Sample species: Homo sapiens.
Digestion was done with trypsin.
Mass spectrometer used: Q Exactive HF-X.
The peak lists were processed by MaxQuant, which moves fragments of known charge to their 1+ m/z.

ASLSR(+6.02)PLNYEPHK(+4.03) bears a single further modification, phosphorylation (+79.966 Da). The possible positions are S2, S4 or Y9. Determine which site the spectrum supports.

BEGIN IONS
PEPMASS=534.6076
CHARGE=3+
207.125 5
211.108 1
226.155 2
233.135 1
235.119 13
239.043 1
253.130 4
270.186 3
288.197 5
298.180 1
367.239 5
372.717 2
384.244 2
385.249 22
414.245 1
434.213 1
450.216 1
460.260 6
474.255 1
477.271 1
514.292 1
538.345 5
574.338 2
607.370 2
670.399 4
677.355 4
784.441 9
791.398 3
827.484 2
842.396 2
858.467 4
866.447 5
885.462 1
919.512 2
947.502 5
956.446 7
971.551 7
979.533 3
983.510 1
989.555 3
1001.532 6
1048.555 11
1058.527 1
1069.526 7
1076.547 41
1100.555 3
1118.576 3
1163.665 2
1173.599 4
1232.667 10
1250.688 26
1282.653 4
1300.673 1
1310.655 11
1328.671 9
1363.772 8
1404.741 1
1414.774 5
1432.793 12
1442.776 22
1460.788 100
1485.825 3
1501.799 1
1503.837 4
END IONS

Ion(s) b2 at 239.043, y10 at 1250.688 and y11 at 1363.772: match for S2, no match for S4. y8 at 1001.532, y10 at 1250.688 and y11 at 1363.772 can be matched with the modification on S2, but not with it on Y9. The modification is located at S2, i.e. AS(+79.97)LSR(+6.02)PLNYEPHK(+4.03).

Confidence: fairly high, 95%
Labelled peaks: 288.20 y2, 385.25 y3, 514.29 y4, 677.36 y5, 791.40 y6, 1001.53 y8, 1163.67 y9, 1250.69 y10, 1363.77 y11, 239.04 b2, 270.19 y2-18, 367.24 y3-18, 1232.67 y10-18, 1432.79 y12-98, 827.48 b8-98, 414.25 b8-98^2